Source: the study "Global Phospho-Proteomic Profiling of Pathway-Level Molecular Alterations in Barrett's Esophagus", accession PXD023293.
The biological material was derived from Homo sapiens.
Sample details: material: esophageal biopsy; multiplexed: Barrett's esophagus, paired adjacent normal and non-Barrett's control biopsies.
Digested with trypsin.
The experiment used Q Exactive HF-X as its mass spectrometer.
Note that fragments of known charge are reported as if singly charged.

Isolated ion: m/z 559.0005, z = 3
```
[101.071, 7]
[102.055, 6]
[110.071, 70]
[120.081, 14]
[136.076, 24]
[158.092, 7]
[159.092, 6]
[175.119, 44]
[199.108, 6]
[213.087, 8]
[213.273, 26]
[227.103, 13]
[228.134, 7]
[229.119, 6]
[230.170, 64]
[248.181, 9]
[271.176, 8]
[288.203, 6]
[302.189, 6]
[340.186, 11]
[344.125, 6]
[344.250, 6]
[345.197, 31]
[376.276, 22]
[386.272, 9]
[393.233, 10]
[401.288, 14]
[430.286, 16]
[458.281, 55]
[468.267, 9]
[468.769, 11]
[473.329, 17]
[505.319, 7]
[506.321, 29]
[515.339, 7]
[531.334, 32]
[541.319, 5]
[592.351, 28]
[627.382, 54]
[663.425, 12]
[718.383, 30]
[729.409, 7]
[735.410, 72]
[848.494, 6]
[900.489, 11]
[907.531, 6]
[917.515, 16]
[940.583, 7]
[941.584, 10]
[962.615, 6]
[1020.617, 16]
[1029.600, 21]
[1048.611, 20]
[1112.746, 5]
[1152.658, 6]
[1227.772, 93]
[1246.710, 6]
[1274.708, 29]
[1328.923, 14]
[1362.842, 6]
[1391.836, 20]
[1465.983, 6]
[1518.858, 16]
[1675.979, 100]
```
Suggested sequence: (+229.16)-RHPDLSIPELLR
Chance of being right: 0.99
Calculated monoisotopic mass: 1673.9780 Da
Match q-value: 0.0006
Observed mass: 1673.980 Da
Stretches of unproven order: P3-D4, P8-E9
Peak annotations: {"imm E": 102.055, "imm H": 110.071, "y1-NH3": 158.092, "y1": 175.119, "whole tag": 230.170, "y2-NH3": 271.176, "y2": 288.203, "IPE internal": 340.186, "b1": 386.272, "y3": 401.288, "b6++": 468.267, "b2-H2O": 505.319, "y5": 627.382, "b4-NH3": 718.383, "b4": 735.410, "b5": 848.494, "b6-H2O": 917.515, "y8": 940.583, "a7": 1020.617, "b7": 1048.611, "y10": 1152.658, "a9": 1246.710, "b9": 1274.708}